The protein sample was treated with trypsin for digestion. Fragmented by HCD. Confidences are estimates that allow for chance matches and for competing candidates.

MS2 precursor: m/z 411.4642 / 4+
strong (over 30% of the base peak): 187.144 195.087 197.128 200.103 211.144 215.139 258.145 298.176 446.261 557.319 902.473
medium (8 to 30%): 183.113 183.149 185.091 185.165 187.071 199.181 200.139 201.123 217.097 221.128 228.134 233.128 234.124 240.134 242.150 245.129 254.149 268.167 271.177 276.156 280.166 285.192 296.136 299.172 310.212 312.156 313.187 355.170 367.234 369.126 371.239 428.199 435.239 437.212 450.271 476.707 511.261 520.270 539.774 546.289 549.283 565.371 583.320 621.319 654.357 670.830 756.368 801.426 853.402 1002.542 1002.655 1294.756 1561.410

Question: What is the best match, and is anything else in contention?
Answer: ATLNFGHTFAHGLEK
Certainty: confident, 99%

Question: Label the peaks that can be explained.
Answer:
258.145 y2-H2O
268.167 b3-H2O
276.156 y2
296.136 int. GHT
437.212 int. HGLE
446.261 y4
511.261 y9-H2O++
520.270 y9++
539.774 y10-H2O++
583.320 y5
654.357 y6
801.426 y7
902.473 y8

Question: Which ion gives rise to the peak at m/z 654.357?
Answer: Identity of m/z 654.357: y6 - the last 6 residues (AHGLEK), charge 1+.

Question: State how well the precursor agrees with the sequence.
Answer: Calculation gives m/z 411.4639, hence an error of +0.8 ppm.

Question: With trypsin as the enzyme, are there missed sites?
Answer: None were missed.

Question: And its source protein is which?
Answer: 3-dehydroquinate synthase (aroB, Q8KCK9), residues 236 to 250.